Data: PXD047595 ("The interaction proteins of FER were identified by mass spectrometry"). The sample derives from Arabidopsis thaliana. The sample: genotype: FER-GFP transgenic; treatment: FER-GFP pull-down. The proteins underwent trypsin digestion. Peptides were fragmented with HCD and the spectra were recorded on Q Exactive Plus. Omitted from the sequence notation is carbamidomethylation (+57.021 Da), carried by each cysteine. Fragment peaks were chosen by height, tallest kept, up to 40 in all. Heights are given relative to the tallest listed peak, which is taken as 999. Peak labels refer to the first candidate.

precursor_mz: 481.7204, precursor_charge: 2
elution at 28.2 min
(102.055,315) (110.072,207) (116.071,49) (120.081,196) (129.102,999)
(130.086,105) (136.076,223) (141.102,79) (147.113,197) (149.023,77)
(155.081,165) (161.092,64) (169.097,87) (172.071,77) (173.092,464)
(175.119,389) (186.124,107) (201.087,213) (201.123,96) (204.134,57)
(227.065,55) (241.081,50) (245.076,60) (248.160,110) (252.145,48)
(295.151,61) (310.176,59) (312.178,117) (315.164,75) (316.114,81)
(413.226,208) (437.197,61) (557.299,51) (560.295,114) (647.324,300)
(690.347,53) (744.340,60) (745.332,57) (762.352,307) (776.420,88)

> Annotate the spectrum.
y1+ 175.119; y2+ 312.178; y3+ 413.226; y4+ 560.295; y5+ 647.324; y6+ 762.352; b2+ 201.087; b3+ 316.114; y2-NH3+ 295.151; y5-H2O++ 315.164; y6-H2O+ 744.340; y6-NH3+ 745.332; y7-H2O++ 437.197; a2+ 173.092; internal ED-H2O 227.065; internal ED 245.076; imm(E) 102.055; imm(H) 110.072; imm(F) 120.081

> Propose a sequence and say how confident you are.
AEDSFTHR (99%)

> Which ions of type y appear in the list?
y1, y2, y3, y4, y5 and y6.

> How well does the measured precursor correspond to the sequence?
Calc. m/z 481.7200, error +0.9 ppm.

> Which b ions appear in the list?
b2 and b3.